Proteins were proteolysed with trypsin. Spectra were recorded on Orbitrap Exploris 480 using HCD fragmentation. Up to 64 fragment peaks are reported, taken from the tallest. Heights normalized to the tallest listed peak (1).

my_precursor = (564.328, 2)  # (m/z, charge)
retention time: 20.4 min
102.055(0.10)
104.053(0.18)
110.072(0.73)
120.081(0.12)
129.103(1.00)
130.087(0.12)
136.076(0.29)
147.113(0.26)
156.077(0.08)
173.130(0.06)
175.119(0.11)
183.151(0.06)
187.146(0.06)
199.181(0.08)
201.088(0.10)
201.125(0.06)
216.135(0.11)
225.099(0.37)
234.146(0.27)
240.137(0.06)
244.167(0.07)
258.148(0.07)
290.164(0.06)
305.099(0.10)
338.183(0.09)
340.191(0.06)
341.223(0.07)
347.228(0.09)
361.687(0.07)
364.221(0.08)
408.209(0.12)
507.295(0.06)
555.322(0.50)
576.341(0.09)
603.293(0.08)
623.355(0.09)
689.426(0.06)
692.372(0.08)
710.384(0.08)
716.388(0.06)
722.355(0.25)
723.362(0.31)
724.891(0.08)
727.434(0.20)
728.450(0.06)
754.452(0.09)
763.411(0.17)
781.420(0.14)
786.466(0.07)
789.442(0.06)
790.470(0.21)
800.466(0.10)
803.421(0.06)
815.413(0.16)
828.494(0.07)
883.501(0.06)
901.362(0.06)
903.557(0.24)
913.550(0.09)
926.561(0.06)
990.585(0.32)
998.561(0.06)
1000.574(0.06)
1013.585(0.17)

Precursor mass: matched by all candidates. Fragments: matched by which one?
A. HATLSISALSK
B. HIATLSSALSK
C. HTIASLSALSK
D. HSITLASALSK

Chosen: D (HSITLASALSK). Count of matched b and y ions: 7 for A, 7 for B, 7 for C and 13 for D.

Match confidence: 0.99
Fragment ions: 110.072 [H immonium], 129.103 [y1-H2O], 130.087 [y1-NH3], 147.113 [y1], 173.130 [internal SI-CO], 201.125 [internal SI], 216.135 [y2-H2O], 225.099 [b2], 234.146 [y2], 338.183 [b3], 347.228 [y3], 555.322 [prec-H2O++], 576.341 [y6], 623.355 [b6], 689.426 [y7], 692.372 [b7-H2O], 710.384 [b7], 763.411 [b8-H2O], 781.420 [b8], 790.470 [y8], 903.557 [y9], 990.585 [y10]